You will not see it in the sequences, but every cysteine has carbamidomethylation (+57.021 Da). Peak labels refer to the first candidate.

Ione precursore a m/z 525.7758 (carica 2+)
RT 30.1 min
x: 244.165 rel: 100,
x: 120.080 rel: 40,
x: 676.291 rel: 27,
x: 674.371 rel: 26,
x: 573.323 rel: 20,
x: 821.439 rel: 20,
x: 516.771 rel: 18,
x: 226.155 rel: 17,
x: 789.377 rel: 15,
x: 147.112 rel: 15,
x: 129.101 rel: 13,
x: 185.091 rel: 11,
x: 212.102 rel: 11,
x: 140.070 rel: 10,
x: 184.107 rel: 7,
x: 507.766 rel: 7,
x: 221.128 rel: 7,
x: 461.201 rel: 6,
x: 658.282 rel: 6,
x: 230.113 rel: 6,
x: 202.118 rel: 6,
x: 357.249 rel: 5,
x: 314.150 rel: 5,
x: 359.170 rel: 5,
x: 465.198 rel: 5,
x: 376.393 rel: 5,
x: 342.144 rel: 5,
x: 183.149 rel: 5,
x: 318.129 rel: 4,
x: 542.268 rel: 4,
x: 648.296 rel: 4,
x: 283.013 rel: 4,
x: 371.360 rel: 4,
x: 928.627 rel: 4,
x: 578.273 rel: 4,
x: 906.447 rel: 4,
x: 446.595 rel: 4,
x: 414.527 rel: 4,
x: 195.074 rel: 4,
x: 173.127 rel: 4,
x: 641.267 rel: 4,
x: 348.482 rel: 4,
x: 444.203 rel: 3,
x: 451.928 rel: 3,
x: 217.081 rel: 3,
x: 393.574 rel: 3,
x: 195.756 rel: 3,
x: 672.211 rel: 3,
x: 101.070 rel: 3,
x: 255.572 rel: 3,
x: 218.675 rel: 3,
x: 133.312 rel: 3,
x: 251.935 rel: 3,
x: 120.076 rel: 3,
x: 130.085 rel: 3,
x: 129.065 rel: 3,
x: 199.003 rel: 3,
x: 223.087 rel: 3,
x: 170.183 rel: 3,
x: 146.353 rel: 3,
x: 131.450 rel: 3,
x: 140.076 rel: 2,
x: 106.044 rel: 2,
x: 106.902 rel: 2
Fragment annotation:
a1	101.070
immonium F	120.080
y1-H2O	129.101
y1-NH3	130.085
y1	147.112
a2	202.118
b2-H2O	212.102
SE internal	217.081
y2-H2O	226.155
b2	230.113
y2	244.165
TSE internal	318.129
y3	357.249
b3-H2O	359.170
b4-NH3	461.201
FTSE internal	465.198
precursor-H2O++	516.771
y5	573.323
y6	674.371
b6-H2O	676.291
b7-H2O	789.377
y7	821.439
Top candidate: QTFTSEIPK - high
Formula: C47H75N11O16
Share of listed intensity explained: 68%
Cleavages seen: 6 of 8
From protein: Uncharacterized protein (Fjoh_4774, A5FAJ4)
Taxon: Flavobacterium johnsoniae
Precursor neutral mass: 1049.537 Da
Order taken from the database: Q1-T2, S5-E6

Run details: Sample from Flavobacterium johnsoniae UW101. Recorded for this sample: strain: UW101; extract: SDS-PAGE gel bands, trypsin digest. Cleaved with trypsin. The instrument in this experiment was Orbitrap Fusion Lumos.